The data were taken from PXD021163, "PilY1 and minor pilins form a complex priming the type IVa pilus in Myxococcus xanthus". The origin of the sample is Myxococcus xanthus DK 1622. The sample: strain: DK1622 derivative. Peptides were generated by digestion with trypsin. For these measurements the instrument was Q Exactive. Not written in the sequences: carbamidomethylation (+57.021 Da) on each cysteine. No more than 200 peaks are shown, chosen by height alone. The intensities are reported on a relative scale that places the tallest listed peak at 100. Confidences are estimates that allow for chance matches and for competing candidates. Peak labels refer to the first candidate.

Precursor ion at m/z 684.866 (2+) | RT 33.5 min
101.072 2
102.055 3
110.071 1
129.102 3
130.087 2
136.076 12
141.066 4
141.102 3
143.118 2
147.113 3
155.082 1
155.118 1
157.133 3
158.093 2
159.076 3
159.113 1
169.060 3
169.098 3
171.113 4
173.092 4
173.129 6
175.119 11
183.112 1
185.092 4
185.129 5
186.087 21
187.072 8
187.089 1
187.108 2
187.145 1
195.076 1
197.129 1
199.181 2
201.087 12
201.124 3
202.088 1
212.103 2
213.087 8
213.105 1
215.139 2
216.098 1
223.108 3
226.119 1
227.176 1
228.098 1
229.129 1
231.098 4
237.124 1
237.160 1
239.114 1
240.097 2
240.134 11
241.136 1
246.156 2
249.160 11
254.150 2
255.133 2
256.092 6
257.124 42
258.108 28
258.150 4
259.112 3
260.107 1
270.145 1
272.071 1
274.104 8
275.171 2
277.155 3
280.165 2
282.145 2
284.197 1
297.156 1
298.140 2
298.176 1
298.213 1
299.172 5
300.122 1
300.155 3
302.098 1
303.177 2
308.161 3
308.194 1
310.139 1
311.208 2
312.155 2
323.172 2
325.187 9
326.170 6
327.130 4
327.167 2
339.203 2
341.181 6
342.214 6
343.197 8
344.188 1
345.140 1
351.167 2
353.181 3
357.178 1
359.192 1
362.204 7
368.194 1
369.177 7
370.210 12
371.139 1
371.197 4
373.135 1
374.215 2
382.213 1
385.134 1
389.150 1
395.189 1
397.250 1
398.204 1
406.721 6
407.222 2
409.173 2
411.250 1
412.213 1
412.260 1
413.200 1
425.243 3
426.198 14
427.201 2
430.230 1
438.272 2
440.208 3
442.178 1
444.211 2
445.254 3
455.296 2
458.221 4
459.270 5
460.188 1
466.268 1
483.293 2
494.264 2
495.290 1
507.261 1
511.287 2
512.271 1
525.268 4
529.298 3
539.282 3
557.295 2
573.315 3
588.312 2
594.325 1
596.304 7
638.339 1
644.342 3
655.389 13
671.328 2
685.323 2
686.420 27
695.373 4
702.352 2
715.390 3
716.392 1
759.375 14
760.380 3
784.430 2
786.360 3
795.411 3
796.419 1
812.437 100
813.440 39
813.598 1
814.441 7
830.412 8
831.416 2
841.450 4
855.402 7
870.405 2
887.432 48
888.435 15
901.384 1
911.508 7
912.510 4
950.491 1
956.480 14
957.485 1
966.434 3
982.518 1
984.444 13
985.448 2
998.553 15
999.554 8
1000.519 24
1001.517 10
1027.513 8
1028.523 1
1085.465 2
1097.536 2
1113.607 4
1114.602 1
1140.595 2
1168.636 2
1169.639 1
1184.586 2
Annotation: 101.072 imm(Q) | 102.055 imm(E) | 158.093 y_1-NH3 | 173.092 a_2 | 175.119 y_1 | 201.087 b_2 | 202.088 b_2+i | 229.129 y_2-NH3 | 240.097 b_3-H2O | 240.134 internal-PAA | 241.136 internal-PAA+i | 246.156 y_2 | 258.108 b_3 | 259.112 b_3+i | 282.145 internal-EGL-H2O | 300.155 internal-EGL | 339.203 internal-VPAA | 343.197 a_4 | 353.181 b_4-H2O | 368.194 internal-PAAQ | 371.197 b_4 | 374.215 y_3 | 398.204 y_8-NH3(2+) | 406.721 y_8(2+) | 407.222 y_8(2+)+i | 430.230 a_5 | 440.208 b_5-H2O | 445.254 y_4 | 458.221 b_5 | 529.298 a_6 | 539.282 b_6-H2O | 557.295 b_6 | 573.315 y_5 | 644.342 y_6 | 715.390 y_7 | 716.392 y_7+i | 795.411 y_8-NH3 | 796.419 y_8-NH3+i | 812.437 y_8 | 813.440 y_8+i | 814.441 y_8+2i | 911.508 y_9 | 912.510 y_9+i | 998.553 y_10 | 999.554 y_10+i | 1168.636 y_12 | 1169.639 y_12+i
Suggested sequence: AEGLSVPAAQAQAR
ID confidence: 99%
Modified residues: none | Molecular formula: C57H97N19O20 | Share of listed intensity explained: 35% | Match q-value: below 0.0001 | Species: Myxococcus xanthus | Order not fixed by the main ion series: A1-E2
Another precursor seems to contribute: ADSIECVAYSQK, charge 2, m/z 685.82; its peaks: 147.113 y_1 | 187.072 b_2 | 274.104 b_3 | 275.171 y_2 | 362.204 y_3 | 525.268 y_4 | 596.304 y_5 | 695.373 y_6 | 855.402 y_7 | 984.444 y_8 | 1097.536 y_9